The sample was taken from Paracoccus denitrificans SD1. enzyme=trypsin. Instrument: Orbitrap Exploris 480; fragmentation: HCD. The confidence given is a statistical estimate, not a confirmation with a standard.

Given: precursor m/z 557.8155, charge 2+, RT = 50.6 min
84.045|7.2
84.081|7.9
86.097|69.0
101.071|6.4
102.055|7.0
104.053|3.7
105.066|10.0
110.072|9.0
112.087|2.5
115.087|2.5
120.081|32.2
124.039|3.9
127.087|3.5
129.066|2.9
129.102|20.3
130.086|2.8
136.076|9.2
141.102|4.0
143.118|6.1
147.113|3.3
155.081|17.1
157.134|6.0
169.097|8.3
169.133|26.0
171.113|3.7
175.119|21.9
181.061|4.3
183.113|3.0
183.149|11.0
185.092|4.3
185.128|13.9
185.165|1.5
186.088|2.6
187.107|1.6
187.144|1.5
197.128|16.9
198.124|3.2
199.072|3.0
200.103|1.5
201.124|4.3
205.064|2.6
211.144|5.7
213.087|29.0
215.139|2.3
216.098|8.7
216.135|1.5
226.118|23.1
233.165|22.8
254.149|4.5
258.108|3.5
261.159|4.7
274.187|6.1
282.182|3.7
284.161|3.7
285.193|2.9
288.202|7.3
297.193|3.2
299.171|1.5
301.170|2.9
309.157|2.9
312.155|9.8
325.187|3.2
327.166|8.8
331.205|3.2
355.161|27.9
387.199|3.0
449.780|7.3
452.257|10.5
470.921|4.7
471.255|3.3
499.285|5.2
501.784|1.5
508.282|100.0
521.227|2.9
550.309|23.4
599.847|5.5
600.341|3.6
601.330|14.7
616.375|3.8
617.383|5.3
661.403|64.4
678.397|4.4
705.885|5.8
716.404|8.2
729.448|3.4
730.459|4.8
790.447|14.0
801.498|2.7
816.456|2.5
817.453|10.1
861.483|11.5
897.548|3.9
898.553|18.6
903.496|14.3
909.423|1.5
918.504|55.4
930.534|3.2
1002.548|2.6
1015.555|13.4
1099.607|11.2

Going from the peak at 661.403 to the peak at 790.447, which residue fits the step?
A gap of 129.044 fits glutamate (E), residue mass 129.043.

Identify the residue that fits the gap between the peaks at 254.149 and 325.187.
That is a gap of 71.038, so it matches alanine (A) (residue mass 71.037).

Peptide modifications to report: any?
No.

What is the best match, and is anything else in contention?
VPGAEPYLLR
ID confidence: almost certain, 99%

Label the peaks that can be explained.
- 84.05: immonium E-18
- 86.10: immonium L/I
- 101.07: int(GA-28)
- 102.06: immonium E
- 112.09: immonium R-17
- 127.09: int(PG-28)
- 129.07: int(GA)
- 136.08: immonium Y
- 155.08: int(PG)
- 169.13: a2
- 175.12: y1
- 197.13: b2
- 226.12: int(PGA)
- 254.15: b3
- 258.11: int(GAE)
- 288.20: y2
- 297.19: a4
- 325.19: b4
- 331.21: y5^2
- 355.16: int(PGAE)
- 508.28: y9^2
- 661.40: y5
- 790.45: y6
- 861.48: y7
- 918.50: y8
- 1015.56: y9

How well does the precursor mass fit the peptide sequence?
A theoretical m/z of 557.8164 puts the error at -1.6 ppm.

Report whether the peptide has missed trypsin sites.
There are none.

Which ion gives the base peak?
m/z 508.282 is labelled y9^2, which refers to the last 9 residues (PGAEPYLLR), charge 2+.

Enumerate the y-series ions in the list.
y1, y2, y5, y6, y7, y8 and y9.